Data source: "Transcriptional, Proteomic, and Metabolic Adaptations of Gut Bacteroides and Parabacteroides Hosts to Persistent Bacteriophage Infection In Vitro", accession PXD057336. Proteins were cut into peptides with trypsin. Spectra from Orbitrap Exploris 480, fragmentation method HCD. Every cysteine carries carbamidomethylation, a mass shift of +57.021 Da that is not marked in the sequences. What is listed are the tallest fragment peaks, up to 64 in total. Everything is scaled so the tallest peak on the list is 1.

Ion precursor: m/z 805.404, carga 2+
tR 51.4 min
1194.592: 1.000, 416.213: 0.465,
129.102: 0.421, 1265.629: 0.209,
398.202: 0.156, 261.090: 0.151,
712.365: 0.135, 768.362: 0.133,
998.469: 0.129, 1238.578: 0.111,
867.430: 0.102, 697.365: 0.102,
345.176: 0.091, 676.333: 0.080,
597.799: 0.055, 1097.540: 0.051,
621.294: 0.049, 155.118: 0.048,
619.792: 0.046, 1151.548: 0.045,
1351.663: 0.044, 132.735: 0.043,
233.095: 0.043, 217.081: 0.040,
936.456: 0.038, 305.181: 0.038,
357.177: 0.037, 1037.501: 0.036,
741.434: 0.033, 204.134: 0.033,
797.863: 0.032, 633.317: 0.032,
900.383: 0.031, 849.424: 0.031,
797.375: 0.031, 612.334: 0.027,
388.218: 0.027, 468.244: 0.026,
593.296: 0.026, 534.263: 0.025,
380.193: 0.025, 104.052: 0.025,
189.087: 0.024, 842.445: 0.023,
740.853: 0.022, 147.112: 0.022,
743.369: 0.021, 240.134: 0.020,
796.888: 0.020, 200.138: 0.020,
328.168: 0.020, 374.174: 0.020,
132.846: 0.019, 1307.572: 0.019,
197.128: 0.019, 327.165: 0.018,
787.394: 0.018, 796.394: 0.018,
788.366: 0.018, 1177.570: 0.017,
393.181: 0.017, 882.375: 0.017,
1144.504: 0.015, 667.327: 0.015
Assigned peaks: 534.263 y5; 621.294 y6; 768.362 y7; 867.430 y8; 998.469 y9; 1097.540 y10; 1194.592 y11; 597.799 y11^2; 1265.629 y12; 633.317 y12^2; 697.365 y13^2; 217.081 b2; 345.176 b3; 416.213 b4; 612.334 b6; 743.369 b7; 842.445 b8; 849.424 y8-H2O; 1177.570 y11-NH3; 327.165 b3-H2O; 398.202 b4-H2O; 189.087 a2; 388.218 a4; 796.394 precursor-H2O^2; 796.888 precursor-NH3^2; 197.128 PV internal; 200.138 KA internal; 328.168 PVM internal; 104.052 imm(M)
Best match: SEKAPVMVFSGTNSR 99%
Molecular formula: C68H112N20O23S; Calculated monoisotopic mass: 1608.7930 Da; Explained intensity: 62%; Bond coverage: 9 of 14; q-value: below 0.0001; Protein's organism: Bacteroides intestinalis; Neutral mass: 1608.793 Da
Apparently also in the isolation window: MEISNTSHPFYTGK [z=2] - 147.112 y1; 204.134 y2; 261.090 b2; 305.181 y3; 374.174 b3; 468.244 y4; 712.365 y6; 900.383 b8; 936.456 y8; 1037.501 y9; 1144.504 b10; 1151.548 y10; 1238.578 y11; 1307.572 b11; 1351.663 y12